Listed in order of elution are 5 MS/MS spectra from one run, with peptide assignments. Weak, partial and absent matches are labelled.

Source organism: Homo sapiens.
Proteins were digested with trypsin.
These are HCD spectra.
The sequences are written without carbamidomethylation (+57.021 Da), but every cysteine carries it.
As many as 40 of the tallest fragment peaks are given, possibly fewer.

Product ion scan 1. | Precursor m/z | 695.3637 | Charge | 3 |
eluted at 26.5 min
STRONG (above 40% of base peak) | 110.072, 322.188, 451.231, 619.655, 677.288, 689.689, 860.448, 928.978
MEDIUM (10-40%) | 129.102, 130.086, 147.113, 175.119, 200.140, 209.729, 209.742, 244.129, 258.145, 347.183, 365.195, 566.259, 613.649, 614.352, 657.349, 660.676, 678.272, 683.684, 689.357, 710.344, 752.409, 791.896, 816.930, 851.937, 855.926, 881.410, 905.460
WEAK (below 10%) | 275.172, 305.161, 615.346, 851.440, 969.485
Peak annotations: 147.113 = y1, 275.172 = y2, 752.409 = y13^2, 816.930 = y14^2, 860.448 = y15^2, 928.978 = y16^2, 619.655 = y16^3, 657.349 = y17^3, 365.195 = b3, 855.926 = b15^2, 905.460 = b16^2, 969.485 = b17^2, 129.102 = y1-H2O, 130.086 = y1-NH3, 258.145 = y2-NH3, 851.440 = y15-H2O^2, 851.937 = y15-NH3^2, 347.183 = b3-H2O, 200.140 = a2, 689.357 = precursor-H2O^3, 689.689 = precursor-NH3^3, 244.129 = int(DK), 110.072 = imm H
Proposed sequence: NLHSEISGKRDKSEEVQK
Confidence in the match: high, 90%
Intensity explained: 60% | Backbone bonds with an ion: 8 of 17 | Precursor neutral mass: 2083.069 Da | Residues whose order the peaks leave open: I6-E15

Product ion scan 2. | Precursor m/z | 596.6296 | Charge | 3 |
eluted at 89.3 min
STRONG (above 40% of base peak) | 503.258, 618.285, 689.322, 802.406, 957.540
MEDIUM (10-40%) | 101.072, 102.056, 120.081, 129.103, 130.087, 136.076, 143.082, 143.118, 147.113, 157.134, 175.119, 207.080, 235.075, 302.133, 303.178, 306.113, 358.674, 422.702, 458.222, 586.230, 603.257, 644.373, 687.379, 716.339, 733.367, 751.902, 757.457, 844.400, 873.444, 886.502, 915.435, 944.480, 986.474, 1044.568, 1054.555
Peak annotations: 175.119 = y1, 303.178 = y2, 503.258 = y4, 618.285 = y5, 689.322 = y6, 802.406 = y7, 873.444 = y8, 944.480 = y9, 603.257 = b5, 302.133 = b5^2, 716.339 = b6, 358.674 = b6^2, 844.400 = b7, 422.702 = b7^2, 915.435 = b8, 458.222 = b8^2, 986.474 = b9, 586.230 = b5-NH3, 143.082 = int(AA), 101.072 = imm Q, 102.056 = imm E
Proposed sequence: KQ[+0.9840]CANLQAAIADAEQR
Confidence in the match: moderate, 65%
Close rivals: KQCAN[+0.9840]LQAAIADAEQR [very low, 35%]
The doubt is over which residue is modified.
Precursor neutral mass: 1786.867 Da

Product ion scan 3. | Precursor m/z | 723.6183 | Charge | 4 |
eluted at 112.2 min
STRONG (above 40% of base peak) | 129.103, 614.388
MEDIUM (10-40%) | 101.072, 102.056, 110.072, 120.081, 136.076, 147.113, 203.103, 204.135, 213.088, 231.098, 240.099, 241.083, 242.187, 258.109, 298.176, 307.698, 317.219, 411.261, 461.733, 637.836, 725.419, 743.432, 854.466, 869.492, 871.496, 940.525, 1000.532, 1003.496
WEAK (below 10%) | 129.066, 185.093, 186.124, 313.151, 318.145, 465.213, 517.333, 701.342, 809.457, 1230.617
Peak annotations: 147.113 = y1, 204.135 = y2, 317.219 = y3, 517.333 = y5, 614.388 = y6, 307.698 = y6^2, 743.432 = y7, 871.496 = y8, 1000.532 = y9, 1230.617 = y11, 242.187 = b2, 869.492 = b8, 940.525 = b9, 129.103 = y1-H2O, 186.124 = y2-H2O, 725.419 = y7-H2O, 854.466 = y8-NH3, 701.342 = b14-H2O^2, 185.093 = int(PS), 203.103 = int(ET-CO), 213.088 = int(ET-H2O), 231.098 = int(ET), 240.099 = int(EQ-H2O), 258.109 = int(EQ), 298.176 = int(PSI), 313.151 = int(PNT), 411.261 = int(PSII), 101.072 = imm Q, 102.056 = imm E, 120.081 = imm F
Proposed sequence: LKPNTPFAATSSM[+15.9949]GLETEEQEPSIIGK
Confidence in the match: high, 90%
Intensity explained: 83% | Backbone bonds with an ion: 12 of 26 | Precursor neutral mass: 2890.444 Da | Residues whose order the peaks leave open: L1-K2, P3-A8, T10-E16, T17-E18, S23-I24

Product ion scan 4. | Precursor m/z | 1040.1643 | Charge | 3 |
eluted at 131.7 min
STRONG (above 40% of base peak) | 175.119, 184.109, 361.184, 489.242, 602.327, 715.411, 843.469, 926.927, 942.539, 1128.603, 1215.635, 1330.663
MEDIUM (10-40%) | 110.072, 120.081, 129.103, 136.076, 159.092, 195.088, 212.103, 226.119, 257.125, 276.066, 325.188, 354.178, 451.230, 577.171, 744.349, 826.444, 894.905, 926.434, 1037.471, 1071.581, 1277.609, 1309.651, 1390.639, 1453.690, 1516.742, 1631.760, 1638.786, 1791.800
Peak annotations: 175.119 = y1, 361.184 = y3, 489.242 = y4, 602.327 = y5, 715.411 = y6, 843.469 = y7, 942.539 = y8, 1071.581 = y9, 1128.603 = y10, 1215.635 = y11, 1330.663 = y12, 1516.742 = y13, 1631.760 = y14, 1791.800 = y15, 1453.690 = y25^2, 212.103 = b2, 826.444 = y7-NH3, 1309.651 = b12-NH3, 184.109 = a2, 226.119 = int(PQ), 257.125 = int(QQ), 276.066 = int(CD), 354.178 = int(PQQ), 451.230 = int(PPQQ), 577.171 = int(CDWD), 110.072 = imm H, 159.092 = imm W
Proposed sequence: NPPQQPLHVDSICDWDSGEVQLLQGER selected as M+1
Confidence in the match: moderate, 65%
Close rivals: NPPQ[+0.9840]QPLHVDSICDWDSGEVQLLQGER [very low, 10%]; NPPQQ[+0.9840]PLHVDSICDWDSGEVQLLQGER [very low, 10%]
Precursor neutral mass: 3117.471 Da (M+1 peak)

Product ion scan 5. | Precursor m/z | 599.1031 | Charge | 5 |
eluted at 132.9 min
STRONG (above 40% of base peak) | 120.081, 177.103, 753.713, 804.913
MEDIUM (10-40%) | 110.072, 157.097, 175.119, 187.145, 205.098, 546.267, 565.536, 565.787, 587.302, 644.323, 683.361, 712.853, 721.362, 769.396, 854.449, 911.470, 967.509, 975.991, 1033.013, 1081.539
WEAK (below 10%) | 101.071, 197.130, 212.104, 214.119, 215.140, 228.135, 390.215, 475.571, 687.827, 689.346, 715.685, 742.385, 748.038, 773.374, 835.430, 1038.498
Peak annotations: 175.119 = y1, 773.374 = y5, 587.302 = y8^2, 644.323 = y9^2, 712.853 = y10^2, 475.571 = y10^3, 769.396 = y11^2, 804.913 = y12^2, 854.449 = y13^2, 911.470 = y14^2, 975.991 = y15^2, 1033.013 = y16^2, 1081.539 = y17^2, 721.362 = y17^3, 753.713 = y18^3, 205.098 = b2, 546.267 = b6, 177.103 = a2, 157.097 = int(GV), 212.104 = int(PN), 214.119 = int(NV), 228.135 = int(VQ), 101.071 = imm Q, 110.072 = imm H, 120.081 = imm F
Proposed sequence: GFGGVQVSPPNENVAIHNPFRPWWER selected as M+1
Confidence in the match: high, 90%
Intensity explained: 76% | Backbone bonds with an ion: 15 of 25 | Precursor neutral mass: 2990.479 Da (M+1 peak) | Residues whose order the peaks leave open: G1-F2, G3-Q6, V7-S8, P19-R21, P22-E25